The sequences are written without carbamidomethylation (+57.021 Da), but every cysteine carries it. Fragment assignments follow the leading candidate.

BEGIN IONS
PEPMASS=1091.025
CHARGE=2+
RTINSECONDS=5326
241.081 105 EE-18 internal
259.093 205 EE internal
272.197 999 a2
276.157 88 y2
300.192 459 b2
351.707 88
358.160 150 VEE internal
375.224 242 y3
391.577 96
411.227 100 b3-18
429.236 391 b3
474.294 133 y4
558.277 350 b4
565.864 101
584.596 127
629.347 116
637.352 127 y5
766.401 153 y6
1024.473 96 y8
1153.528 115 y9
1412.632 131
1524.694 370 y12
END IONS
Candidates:
1. K[+72.0211]VEEVLEEEEEEYVVEK (90%)
Modifications: lactylation on K1
Matched intensity: 86%
Backbone bonds with an ion: 11 of 16
Organism: Homo sapiens
Residues the ladder does not order: K1-V2, L6-E8, E16-K17

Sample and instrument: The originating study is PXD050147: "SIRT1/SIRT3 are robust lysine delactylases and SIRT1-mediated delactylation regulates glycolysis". Taxon: Homo sapiens. Sample details: strain: HepG2; material: cells; health: hepatoblastoma; genotype: wild type; extract: lysine lactylation peptide enrichment (pan anti-Kla). Protease used: trypsin. Fragmentation: HCD; instrument: Q Exactive HF.